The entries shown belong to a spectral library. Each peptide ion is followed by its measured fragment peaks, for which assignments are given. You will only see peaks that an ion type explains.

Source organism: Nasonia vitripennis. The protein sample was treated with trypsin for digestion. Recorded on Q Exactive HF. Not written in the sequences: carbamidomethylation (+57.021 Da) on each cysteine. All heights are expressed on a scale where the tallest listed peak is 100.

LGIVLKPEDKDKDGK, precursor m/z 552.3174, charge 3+
1272.672 -> 3 <y11> | 1159.584 -> 10 <y10> | 1031.499 -> 94 <y9>
1013.482 -> 14 <y9-H2O> | 934.448 -> 3 <y8> | 805.405 -> 7 <y7>
771.430 -> 50 <y14²⁺> | 762.422 -> 7 <y14-H2O²⁺> | 742.919 -> 15 <y13²⁺>
726.908 -> 5 <b13²⁺ iso1> | 726.412 -> 3 <b13²⁺> | 717.395 -> 2 <b13-H2O²⁺>
713.342 -> 8 <PEDKDK internal> | 690.376 -> 9 <y6> | 686.376 -> 68 <y12²⁺>
677.372 -> 6 <y12-H2O²⁺> | 636.840 -> 27 <y11²⁺> | 580.300 -> 29 <y10²⁺>
571.292 -> 7 <y10-H2O²⁺> | 562.280 -> 10 <y5> | 516.253 -> 27 <y9²⁺>
514.621 -> 2 <y14³⁺> | 507.246 -> 6 <y9-H2O²⁺> | 495.613 -> 7 <y13³⁺>
470.227 -> 3 <KPED internal> | 447.255 -> 8 <y4> | 429.240 -> 2 <y4-H2O>
403.206 -> 9 <y7²⁺> | 383.264 -> 15 <b4> | 355.269 -> 11 <a4>
345.692 -> 3 <y6²⁺> | 319.161 -> 7 <y3> | 284.196 -> 27 <b3>
270.181 -> 32 <GIV internal> | 242.186 -> 28 <LK internal> | 213.159 -> 12 <IV internal>
204.134 -> 35 <y2> | 186.124 -> 3 <y2-H2O> | 185.165 -> 19 <IV-CO internal>
171.112 -> 28 <b2> | 147.112 -> 2 <y1> | 143.118 -> 20 <a2>
129.102 -> 100 <y1-H2O>
Confidence: 99%

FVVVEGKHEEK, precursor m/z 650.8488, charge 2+
1054.550 -> 54 <y9> | 1036.533 -> 5 <y9-H2O> | 955.478 -> 66 <y8>
856.410 -> 37 <y7> | 838.399 -> 8 <y7-H2O> | 727.368 -> 26 <y6>
577.312 -> 8 <y10²⁺> | 542.254 -> 24 <y4> | 527.781 -> 35 <y9²⁺>
478.246 -> 6 <y8²⁺> | 346.211 -> 38 <b3> | 276.155 -> 8 <y2>
247.144 -> 98 <b2> | 219.149 -> 100 <a2> | 199.144 -> 10 <VV internal>
171.148 -> 18 <VV-CO internal> | 147.112 -> 16 <y1> | 129.102 -> 23 <y1-H2O>
120.081 -> 41 <imm(F)> | 110.072 -> 5 <imm(H)>
Confidence: 99%